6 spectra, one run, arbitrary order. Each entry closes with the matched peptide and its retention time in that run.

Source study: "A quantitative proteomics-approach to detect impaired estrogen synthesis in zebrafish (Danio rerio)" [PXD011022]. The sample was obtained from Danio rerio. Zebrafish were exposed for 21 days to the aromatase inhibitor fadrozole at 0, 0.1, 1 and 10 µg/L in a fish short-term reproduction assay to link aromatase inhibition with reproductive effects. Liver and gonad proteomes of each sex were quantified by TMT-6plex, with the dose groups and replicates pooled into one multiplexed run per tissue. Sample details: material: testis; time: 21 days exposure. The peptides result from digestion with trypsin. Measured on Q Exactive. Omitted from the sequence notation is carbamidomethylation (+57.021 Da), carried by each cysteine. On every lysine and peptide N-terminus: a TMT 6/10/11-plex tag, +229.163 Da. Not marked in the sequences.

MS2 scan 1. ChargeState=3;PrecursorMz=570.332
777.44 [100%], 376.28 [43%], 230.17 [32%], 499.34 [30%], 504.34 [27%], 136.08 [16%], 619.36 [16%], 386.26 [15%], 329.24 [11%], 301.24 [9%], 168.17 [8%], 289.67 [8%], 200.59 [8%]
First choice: VGLYDVTLDQK
Match confidence: 99%
Fragment annotation:
136.08 → Y immonium
230.17 → intact tag
301.24 → a1
329.24 → b1
376.28 → y1
386.26 → b2
499.34 → b3
504.34 → y2
619.36 → y3
777.44 → b5
Retention time: 56.9 min

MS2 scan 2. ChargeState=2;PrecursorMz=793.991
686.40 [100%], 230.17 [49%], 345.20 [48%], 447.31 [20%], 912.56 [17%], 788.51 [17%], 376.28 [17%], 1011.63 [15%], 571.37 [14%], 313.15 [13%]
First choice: DLLDILVEAK
Match confidence: 99%
Fragment annotation:
230.17 → intact tag
345.20 → b1
376.28 → y1
447.31 → y2
571.37 → b3
686.40 → b4
788.51 → y5
912.56 → b6
1011.63 → b7
Retention time: 118.3 min

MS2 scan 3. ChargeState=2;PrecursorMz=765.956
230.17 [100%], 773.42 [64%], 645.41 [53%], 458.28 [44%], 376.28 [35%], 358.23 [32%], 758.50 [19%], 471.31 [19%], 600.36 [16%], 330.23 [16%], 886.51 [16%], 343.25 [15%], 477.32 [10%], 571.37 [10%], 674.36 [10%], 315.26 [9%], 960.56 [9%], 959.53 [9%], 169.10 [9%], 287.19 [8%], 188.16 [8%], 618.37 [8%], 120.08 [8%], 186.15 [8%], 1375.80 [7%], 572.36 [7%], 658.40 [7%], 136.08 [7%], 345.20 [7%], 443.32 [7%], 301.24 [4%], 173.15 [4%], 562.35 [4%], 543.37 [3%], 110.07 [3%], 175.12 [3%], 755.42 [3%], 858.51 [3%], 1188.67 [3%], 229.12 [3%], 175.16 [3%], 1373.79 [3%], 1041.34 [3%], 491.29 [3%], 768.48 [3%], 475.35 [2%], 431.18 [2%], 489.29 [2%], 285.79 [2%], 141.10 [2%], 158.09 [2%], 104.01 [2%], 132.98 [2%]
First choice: LDISDLPATK
Match confidence: 99%
Fragment annotation:
141.10 → PA-CO internal
169.10 → PA internal
229.12 → DI internal
230.17 → intact tag
315.26 → a1
343.25 → b1
376.28 → y1
431.18 → DISD internal
458.28 → b2
477.32 → y2
543.37 → a3
571.37 → b3
645.41 → y4
658.40 → b4
755.42 → b5-H2O
758.50 → y5
773.42 → b5
858.51 → a6
886.51 → b6
960.56 → y7
1188.67 → y9
Retention time: 46.6 min

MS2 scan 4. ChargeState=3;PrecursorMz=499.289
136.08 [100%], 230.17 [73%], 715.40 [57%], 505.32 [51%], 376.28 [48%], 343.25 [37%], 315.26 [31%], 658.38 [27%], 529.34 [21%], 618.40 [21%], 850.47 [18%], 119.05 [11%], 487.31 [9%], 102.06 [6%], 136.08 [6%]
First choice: LWEGYLEK
Match confidence: 99%
Fragment annotation:
102.06 → E immonium
136.08 → Y immonium
230.17 → intact tag
315.26 → a1
343.25 → b1
376.28 → y1
487.31 → y2-H2O
505.32 → y2
529.34 → b2
618.40 → y3
658.38 → b3
715.40 → b4
Retention time: 74.5 min

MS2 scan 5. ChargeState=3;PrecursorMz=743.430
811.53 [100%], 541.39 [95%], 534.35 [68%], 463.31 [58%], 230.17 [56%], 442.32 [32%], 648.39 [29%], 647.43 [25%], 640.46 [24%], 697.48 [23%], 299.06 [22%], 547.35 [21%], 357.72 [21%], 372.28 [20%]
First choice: VLVVGNPANTNCLIASK
Match confidence: 99%
Fragment annotation:
230.17 → intact tag
442.32 → b2
463.31 → y2
534.35 → y3
541.39 → b3
640.46 → b4
647.43 → y4
697.48 → b5
811.53 → b6
Retention time: 58.9 min

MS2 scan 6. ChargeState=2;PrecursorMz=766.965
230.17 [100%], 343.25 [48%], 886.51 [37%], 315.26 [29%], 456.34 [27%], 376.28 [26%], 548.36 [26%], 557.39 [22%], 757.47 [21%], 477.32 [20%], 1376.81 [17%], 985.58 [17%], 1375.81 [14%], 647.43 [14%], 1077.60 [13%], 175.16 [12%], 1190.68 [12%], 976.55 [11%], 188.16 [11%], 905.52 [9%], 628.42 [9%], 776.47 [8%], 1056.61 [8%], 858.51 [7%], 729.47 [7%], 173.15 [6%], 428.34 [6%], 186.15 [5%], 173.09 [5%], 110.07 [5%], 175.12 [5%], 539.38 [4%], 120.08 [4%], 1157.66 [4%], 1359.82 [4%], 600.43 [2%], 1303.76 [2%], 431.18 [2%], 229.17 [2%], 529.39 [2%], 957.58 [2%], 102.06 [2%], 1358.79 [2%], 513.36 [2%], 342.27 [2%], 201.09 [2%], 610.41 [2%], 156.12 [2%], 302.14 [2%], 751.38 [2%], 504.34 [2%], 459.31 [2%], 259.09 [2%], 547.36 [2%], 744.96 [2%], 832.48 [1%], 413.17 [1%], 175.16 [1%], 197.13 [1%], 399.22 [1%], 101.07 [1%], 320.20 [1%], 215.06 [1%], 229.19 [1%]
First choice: LLTAEEVATK
Match confidence: 99%
Fragment annotation:
102.06 → E immonium
173.09 → TA internal
201.09 → AE internal
230.17 → intact tag
259.09 → EE internal
302.14 → TAE internal
315.26 → a1
343.25 → b1
376.28 → y1
428.34 → a2
431.18 → TAEE internal
456.34 → b2
459.31 → y2-H2O
477.32 → y2
529.39 → a3
539.38 → b3-H2O
548.36 → y3
557.39 → b3
600.43 → a4
610.41 → b4-H2O
628.42 → b4
647.43 → y4
729.47 → a5
757.47 → b5
776.47 → y5
858.51 → a6
886.51 → b6
905.52 → y6
957.58 → a7
976.55 → y7
985.58 → b7
1056.61 → b8
1077.60 → y8
1157.66 → b9
1190.68 → y9
Retention time: 40.4 min